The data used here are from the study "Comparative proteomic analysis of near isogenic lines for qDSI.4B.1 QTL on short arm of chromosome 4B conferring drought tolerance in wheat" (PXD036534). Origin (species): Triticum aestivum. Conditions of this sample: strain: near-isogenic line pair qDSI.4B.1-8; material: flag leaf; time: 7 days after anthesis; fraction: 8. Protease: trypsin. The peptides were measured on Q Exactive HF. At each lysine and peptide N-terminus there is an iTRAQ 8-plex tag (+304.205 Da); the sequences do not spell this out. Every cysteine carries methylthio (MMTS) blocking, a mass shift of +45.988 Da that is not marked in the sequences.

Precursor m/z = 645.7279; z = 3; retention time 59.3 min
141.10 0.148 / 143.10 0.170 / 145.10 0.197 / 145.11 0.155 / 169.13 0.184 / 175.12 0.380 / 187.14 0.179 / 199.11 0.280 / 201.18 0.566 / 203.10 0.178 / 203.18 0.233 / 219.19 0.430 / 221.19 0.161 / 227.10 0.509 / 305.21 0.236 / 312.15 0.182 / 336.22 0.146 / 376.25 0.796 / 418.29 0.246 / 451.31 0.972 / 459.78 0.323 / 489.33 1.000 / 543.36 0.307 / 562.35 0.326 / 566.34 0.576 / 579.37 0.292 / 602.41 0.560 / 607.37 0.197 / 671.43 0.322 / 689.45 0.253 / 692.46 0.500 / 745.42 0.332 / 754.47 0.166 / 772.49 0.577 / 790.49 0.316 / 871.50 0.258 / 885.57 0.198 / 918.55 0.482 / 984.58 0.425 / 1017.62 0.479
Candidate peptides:
  AILSTINPELQK | confident
Mods: only the fixed ones
Precursor error: -2.2 ppm
Explained intensity: 59%
Observed mass: 1934.162 Da
Marked peaks:
ion	m/z
int PE-CO	199.11
int PE	227.10
cleaved tag	305.21
b1	376.25
y1	451.31
y5²⁺	459.78
b2	489.33
y2-NH3	562.35
y2	579.37
b3	602.41
b4-H2O	671.43
b4	689.45
y3	692.46
b5-H2O	772.49
b5	790.49
b6-H2O	885.57
y5	918.55
b7	1017.62